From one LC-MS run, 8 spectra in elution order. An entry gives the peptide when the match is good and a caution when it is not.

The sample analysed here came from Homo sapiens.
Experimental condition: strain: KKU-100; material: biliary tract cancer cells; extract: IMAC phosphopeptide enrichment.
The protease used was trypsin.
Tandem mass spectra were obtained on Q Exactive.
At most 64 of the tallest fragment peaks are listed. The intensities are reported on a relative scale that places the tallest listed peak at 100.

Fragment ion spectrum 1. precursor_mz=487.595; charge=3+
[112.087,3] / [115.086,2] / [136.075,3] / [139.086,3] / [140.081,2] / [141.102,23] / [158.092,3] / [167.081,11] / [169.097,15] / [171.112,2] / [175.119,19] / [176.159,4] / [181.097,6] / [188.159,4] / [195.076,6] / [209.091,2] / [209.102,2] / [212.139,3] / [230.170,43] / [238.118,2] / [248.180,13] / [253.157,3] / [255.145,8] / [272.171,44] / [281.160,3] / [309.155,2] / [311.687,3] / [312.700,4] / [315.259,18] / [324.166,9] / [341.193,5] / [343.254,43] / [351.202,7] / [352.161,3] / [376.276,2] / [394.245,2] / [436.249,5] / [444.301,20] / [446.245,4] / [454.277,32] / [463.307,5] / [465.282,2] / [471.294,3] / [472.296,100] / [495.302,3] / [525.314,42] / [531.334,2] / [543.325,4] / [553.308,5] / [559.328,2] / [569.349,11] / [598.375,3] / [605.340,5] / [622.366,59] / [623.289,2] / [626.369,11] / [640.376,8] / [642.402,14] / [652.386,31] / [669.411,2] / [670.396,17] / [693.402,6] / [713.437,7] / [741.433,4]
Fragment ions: {"175.119": "y1", "272.171": "y2", "623.289": "y5", "343.254": "b1", "472.296": "b2", "569.349": "b3", "670.396": "b4", "741.433": "b5", "158.092": "y1-NH3", "255.145": "y2-NH3", "341.193": "y3-H3PO4", "454.277": "y4-H3PO4", "525.314": "y5-H3PO4", "622.366": "y6-H3PO4", "311.687": "y6-H3PO4++", "352.161": "y6-NH3++", "693.402": "y7-H3PO4", "652.386": "b4-H2O", "315.259": "a1", "444.301": "a2", "642.402": "a4", "713.437": "a5", "141.102": "int. AP-CO", "169.097": "int. AP", "112.087": "imm R-NH3", "230.170": "intact tag"}
Call: [+229.1629]-LEPTAPALS[+79.9663]PR (secure)
From protein: LIM domain-containing protein ajuba (AJUBA, Q96IF1) | Taxon: Homo sapiens

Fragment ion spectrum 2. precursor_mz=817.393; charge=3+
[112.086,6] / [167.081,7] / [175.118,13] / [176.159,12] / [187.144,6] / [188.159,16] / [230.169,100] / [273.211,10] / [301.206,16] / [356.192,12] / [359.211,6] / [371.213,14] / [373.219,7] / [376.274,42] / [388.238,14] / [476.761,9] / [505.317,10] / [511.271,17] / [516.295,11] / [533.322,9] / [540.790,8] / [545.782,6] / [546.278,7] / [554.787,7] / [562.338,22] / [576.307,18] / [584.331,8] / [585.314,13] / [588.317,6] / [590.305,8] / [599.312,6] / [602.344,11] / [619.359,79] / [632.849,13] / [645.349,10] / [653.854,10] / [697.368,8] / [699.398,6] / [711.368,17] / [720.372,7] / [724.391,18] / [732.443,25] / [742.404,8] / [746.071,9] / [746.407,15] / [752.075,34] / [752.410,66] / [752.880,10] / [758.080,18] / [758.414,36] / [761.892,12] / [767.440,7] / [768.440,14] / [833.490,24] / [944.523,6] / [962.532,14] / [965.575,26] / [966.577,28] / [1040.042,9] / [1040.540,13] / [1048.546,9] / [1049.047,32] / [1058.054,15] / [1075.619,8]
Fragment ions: {"376.274": "y1", "505.317": "y2", "562.338": "y3", "619.359": "y4", "732.443": "y5", "833.490": "y6", "962.532": "y7", "1075.619": "y8", "301.206": "b1", "388.238": "b2", "516.295": "b3", "944.523": "y7-H2O", "585.314": "b4-H3PO4", "371.213": "b5-H3PO4++", "476.761": "b7-H3PO4++", "273.211": "a1", "112.086": "imm R-NH3", "230.169": "intact tag"}
Call: [+229.1629]-ASQS[+79.9663]RPNS[+79.9663]SALETLGGEK[+229.1629] (uncertain) / [+229.1629]-ASQS[+79.9663]RPNSS[+79.9663]ALETLGGEK[+229.1629] (uncertain)
The doubt is over which residue is modified.
From protein: Serine/threonine-protein kinase 10 (STK10, O94804) | Taxon: Homo sapiens

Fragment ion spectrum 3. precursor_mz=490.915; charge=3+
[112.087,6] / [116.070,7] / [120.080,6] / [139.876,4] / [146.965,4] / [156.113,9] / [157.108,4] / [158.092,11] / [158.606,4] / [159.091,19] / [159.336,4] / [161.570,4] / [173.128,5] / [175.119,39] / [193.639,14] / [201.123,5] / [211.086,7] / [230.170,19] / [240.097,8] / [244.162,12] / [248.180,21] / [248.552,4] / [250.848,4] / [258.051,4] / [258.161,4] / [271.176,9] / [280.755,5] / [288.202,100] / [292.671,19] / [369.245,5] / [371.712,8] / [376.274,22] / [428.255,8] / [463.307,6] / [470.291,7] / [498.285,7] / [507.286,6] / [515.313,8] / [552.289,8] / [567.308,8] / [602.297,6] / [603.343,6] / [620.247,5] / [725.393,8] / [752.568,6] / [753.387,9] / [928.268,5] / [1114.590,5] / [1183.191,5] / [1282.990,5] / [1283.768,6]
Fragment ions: {"175.119": "y1", "288.202": "y2", "603.343": "y5", "193.639": "b1++", "515.313": "b2", "258.161": "b2++", "157.108": "y1-H2O", "158.092": "y1-NH3", "271.176": "y2-NH3", "498.285": "b2-NH3", "292.671": "b3-H3PO4++", "173.128": "int. IS-CO", "201.123": "int. IS", "112.087": "imm R-NH3", "159.091": "imm W", "230.170": "intact tag"}
Call: [+229.1629]-RES[+79.9663]WISDIR (secure)
From protein: Coronin-7 (CORO7, P57737) | Taxon: Homo sapiens

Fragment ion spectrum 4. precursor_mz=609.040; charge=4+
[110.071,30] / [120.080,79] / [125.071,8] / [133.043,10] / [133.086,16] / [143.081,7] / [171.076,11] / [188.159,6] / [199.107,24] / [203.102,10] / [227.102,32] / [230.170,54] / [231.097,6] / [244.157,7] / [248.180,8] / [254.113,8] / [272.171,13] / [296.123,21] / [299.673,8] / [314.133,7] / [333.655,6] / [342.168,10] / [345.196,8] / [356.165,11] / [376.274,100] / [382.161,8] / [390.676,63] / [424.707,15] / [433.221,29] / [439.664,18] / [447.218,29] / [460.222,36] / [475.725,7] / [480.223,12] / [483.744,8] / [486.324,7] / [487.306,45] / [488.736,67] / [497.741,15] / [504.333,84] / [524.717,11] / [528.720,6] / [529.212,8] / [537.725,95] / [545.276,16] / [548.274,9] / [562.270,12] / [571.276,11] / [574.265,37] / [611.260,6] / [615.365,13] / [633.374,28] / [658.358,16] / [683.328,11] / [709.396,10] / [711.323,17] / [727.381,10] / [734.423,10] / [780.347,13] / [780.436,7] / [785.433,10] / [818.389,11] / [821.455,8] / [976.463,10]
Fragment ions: {"376.274": "y1", "504.333": "y2", "633.374": "y3", "734.423": "y4", "821.455": "y5", "345.196": "b1", "460.222": "b2", "574.265": "b3", "711.323": "b4", "356.165": "b4++", "439.664": "b5++", "486.324": "y2-H2O", "487.306": "y2-NH3", "244.157": "y2-NH3++", "615.365": "y3-H2O", "780.347": "b5-H3PO4", "390.676": "b5-H3PO4++", "447.218": "b6-H3PO4++", "497.741": "b7-H3PO4++", "537.725": "b7-H2O++", "571.276": "b8-H3PO4++", "611.260": "b8-H2O++", "683.328": "a4", "199.107": "int. PE-CO", "203.102": "int. TE-CO", "227.102": "int. PE", "231.097": "int. TE", "296.123": "int. PES-H2O", "314.133": "int. PES", "110.071": "imm H", "120.080": "imm F", "230.170": "intact tag"}
Call: [+229.1629]-DDNHS[+79.9663]LTFFPESTEQK[+229.1629] (secure)
From protein: Centrosomal protein of 97 kDa (CEP97, Q8IW35) | Taxon: Homo sapiens

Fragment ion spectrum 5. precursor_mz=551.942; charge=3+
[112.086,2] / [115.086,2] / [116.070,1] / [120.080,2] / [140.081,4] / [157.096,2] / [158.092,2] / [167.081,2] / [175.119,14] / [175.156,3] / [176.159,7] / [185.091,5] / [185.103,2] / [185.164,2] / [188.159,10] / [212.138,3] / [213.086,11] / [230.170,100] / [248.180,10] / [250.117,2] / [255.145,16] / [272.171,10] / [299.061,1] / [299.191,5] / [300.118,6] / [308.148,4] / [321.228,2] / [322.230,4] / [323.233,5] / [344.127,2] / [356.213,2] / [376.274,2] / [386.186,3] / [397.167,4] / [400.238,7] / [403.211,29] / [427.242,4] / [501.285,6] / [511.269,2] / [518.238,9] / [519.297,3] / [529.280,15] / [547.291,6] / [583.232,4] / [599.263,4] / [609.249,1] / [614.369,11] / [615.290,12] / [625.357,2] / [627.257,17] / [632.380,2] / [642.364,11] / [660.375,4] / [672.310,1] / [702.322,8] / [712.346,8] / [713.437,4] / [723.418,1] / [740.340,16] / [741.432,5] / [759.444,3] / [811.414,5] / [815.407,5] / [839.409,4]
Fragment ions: {"175.119": "y1", "272.171": "y2", "403.211": "y3", "518.238": "y4", "615.290": "y5", "308.148": "y5++", "702.322": "y6", "815.407": "y7", "397.167": "b1", "627.257": "b3", "740.340": "b4", "839.409": "b5", "158.092": "y1-NH3", "255.145": "y2-NH3", "386.186": "y3-NH3", "400.238": "b2-H3PO4", "529.280": "b3-H3PO4", "609.249": "b3-H2O", "642.364": "b4-H3PO4", "741.432": "b5-H3PO4", "599.263": "a3", "712.346": "a4", "811.414": "a5", "157.096": "int. SP-CO", "167.081": "int. SP-H2O", "185.091": "int. SP", "213.086": "int. PD", "300.118": "int. SPD", "344.127": "int. PDM", "112.086": "imm R-NH3", "230.170": "intact tag"}
Call: [+229.1629]-S[+79.9663]TELVLSPDMPR (probable)
From protein: RB1-inducible coiled-coil protein 1 (RB1CC1, Q8TDY2) | Taxon: Homo sapiens

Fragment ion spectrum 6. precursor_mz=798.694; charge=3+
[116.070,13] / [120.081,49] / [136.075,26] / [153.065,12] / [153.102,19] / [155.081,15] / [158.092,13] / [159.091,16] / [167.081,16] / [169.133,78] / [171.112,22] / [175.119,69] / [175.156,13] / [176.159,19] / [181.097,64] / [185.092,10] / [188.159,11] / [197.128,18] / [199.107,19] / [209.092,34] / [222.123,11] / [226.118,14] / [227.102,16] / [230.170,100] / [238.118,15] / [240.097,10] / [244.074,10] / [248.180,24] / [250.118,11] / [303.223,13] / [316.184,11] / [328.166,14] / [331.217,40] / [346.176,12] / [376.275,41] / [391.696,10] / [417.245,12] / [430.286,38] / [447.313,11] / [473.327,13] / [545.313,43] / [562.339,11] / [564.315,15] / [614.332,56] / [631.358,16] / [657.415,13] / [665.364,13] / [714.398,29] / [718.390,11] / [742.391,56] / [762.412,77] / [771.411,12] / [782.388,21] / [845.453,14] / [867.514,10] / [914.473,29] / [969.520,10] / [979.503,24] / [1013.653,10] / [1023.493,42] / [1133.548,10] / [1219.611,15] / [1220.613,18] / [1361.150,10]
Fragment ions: {"175.119": "y1", "417.245": "y3", "564.315": "y4", "665.364": "y5", "762.412": "y6", "1023.493": "y8", "1219.611": "y10", "331.217": "b1", "430.286": "b2", "545.313": "b3", "158.092": "y1-NH3", "845.453": "y7-H2O", "614.332": "b4-H3PO4", "742.391": "b5-H3PO4", "303.223": "a1", "328.166": "int. PTF-H2O", "346.176": "int. PTF", "120.081": "imm F", "230.170": "intact tag", "1220.613": "y10 iso1"}
Call: [+229.1629]-TVDS[+79.9663]QGPT[+79.9663]PVC[+57.0215]TPTFLER (probable)
From protein: MKI67 FHA domain-interacting nucleolar phosphoprotein (NIFK, Q9BYG3) | Taxon: Homo sapiens

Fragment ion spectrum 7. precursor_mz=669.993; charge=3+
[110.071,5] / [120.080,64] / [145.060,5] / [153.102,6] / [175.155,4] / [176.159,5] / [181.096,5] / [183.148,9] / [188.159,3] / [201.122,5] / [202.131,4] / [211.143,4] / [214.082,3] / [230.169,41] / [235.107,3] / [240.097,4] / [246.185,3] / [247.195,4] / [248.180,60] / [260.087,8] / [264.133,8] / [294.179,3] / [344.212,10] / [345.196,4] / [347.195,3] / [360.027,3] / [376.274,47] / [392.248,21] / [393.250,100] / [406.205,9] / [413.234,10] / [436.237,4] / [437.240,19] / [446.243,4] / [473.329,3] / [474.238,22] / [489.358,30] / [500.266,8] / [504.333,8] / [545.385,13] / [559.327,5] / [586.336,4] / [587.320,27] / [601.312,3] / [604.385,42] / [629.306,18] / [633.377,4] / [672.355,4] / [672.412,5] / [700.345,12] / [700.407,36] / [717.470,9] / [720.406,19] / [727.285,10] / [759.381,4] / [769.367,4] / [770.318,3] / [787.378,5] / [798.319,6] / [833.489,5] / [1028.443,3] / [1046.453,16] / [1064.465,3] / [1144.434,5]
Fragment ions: {"376.274": "y1", "489.358": "y2", "604.385": "y3", "717.470": "y4", "344.212": "b1", "727.285": "b4", "798.319": "b5", "1144.434": "b9", "294.179": "y3-NH3++", "413.234": "b2-H3PO4", "500.266": "b3-H3PO4", "629.306": "b4-H3PO4", "700.345": "b5-H3PO4", "787.378": "b6-H3PO4", "1046.453": "b9-H3PO4", "260.087": "int. SGD", "120.080": "imm F", "230.169": "intact tag"}
Call: [+229.1629]-NS[+79.9663]SEASSGDFLDLK[+229.1629] (favoured) / [+229.1629]-NSS[+79.9663]EASSGDFLDLK[+229.1629] (outside chance)
The doubt is over which residue is modified.
From protein: Jupiter microtubule associated homolog 1 (JPT1, Q9UK76) | Taxon: Homo sapiens

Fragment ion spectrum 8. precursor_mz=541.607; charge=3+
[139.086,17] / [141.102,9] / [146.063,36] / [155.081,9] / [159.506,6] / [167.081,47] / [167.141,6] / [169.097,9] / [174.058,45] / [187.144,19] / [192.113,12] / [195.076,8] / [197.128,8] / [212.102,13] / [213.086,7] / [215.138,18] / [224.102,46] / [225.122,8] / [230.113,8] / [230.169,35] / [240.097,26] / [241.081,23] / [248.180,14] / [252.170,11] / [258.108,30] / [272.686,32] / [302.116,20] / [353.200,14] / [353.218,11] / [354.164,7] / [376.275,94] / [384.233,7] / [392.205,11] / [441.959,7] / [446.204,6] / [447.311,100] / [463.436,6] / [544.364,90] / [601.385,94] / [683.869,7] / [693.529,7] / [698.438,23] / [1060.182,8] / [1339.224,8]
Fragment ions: {"376.275": "y1", "447.311": "y2", "544.364": "y3", "272.686": "y3++", "601.385": "y4", "698.438": "y5", "174.058": "b1", "302.116": "b2", "384.233": "y6-H3PO4++", "146.063": "a1", "141.102": "int. PA-CO", "155.081": "int. PG", "169.097": "int. PA", "187.144": "int. LT-CO", "197.128": "int. LT-H2O", "215.138": "int. LT", "230.113": "int. QE-CO", "240.097": "int. QE-H2O", "258.108": "int. QE", "230.169": "intact tag"}
Call: [+42.0106]-MQELTLS[+79.9663]PGPAK[+229.1629] (probable) / [+42.0106]-MQELT[+79.9663]LSPGPAK[+229.1629] (outside chance)
The doubt is over which residue is modified.
From protein: Isoform 2 of N-alpha-acetyltransferase 80 (NAA80, Q93015-2) | Taxon: Homo sapiens